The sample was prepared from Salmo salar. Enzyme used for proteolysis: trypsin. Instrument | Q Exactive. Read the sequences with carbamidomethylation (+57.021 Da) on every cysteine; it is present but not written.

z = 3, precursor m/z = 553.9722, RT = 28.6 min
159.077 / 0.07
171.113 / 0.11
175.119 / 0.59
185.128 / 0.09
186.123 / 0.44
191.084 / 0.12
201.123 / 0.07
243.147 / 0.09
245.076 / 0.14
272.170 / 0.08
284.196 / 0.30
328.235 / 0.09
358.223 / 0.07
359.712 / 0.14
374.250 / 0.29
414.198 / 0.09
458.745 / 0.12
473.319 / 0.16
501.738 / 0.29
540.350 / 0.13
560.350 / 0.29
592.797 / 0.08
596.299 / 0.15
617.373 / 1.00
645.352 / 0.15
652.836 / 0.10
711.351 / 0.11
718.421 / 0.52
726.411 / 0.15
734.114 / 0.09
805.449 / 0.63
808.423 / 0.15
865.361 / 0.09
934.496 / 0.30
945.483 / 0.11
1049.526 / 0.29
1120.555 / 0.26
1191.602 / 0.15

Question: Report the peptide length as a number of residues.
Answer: Peptide length = 17 residues.

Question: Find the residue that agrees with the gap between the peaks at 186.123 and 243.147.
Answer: The residue matching the gap of 57.024 is glycine (G), residue mass 57.021.

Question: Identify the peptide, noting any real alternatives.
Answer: GKGILAADESTGSVAKR (99%)

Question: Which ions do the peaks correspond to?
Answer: y6 at 617.37, y8 at 805.45, y1 at 175.12, y7 at 718.42, b2 at 186.12, int. GIL at 284.20, y9 at 934.50, y10 at 1049.53, y3 at 374.25, y5 at 560.35, y11 at 1120.56, y4 at 473.32, y12 at 1191.60, b8 at 726.41, y12++ at 596.30, y7++ at 359.71, int. DE at 245.08, b6 at 540.35, y9-H2O++ at 458.75, int. GI at 171.11, y13++ at 652.84, b3 at 243.15, int. LA at 185.13, y5-NH3++ at 272.17, int. TG at 159.08

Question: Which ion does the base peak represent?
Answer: m/z 617.373 is assigned as y6, that is, the last 6 residues (GSVAKR), charge 1+.

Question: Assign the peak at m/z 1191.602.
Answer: Ion: y12. m/z: 1191.602. Corresponds to the last 12 residues (AADESTGSVAKR), charge 1+.